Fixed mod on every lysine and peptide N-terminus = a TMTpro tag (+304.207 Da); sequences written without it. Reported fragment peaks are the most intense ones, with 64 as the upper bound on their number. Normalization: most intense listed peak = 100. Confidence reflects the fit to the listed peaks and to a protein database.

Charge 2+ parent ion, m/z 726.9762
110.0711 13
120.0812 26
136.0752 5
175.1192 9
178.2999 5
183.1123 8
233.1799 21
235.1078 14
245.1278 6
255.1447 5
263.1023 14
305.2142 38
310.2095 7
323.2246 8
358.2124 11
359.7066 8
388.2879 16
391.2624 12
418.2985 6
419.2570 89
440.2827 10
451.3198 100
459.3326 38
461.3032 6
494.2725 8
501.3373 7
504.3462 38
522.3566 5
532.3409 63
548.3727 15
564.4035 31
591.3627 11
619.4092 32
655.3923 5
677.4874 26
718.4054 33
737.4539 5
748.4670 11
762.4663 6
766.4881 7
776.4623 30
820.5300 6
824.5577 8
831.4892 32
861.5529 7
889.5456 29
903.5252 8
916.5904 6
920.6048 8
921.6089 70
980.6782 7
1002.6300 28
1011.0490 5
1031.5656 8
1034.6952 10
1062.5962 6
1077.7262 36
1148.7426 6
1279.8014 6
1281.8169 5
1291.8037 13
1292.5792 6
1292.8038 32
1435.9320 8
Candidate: NLPFILK
Confidence: 0.60
Competing matches: NLPFLIK, 0.10; NLPFLLK, 0.10; NIPFLLK, 0.10
Leucine and isoleucine cannot be told apart here.
Precursor neutral mass: 1451.938 Da
Ions assigned (best match): 120.0812 imm. F | 245.1278 int. PF | 305.2142 intact tag | 358.2124 int. LPF | 391.2624 a1 | 419.2570 b1 | 451.3198 y1 | 461.3032 y5 2+ | 504.3462 a2 | 532.3409 b2 | 564.4035 y2 | 677.4874 y3 | 748.4670 a4 | 776.4623 b4 | 824.5577 y4 | 861.5529 a5 | 889.5456 b5 | 921.6089 y5 | 1002.6300 b6 | 1034.6952 y6

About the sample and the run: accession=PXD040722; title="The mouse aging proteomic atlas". Source species: Mus musculus. The sample: strain: C57BL/6J; genotype: wild type; mixed in run: ages 6, 15, 24 and 30 months. Cleavage enzyme: trypsin. Acquisition was done on Orbitrap Fusion Lumos.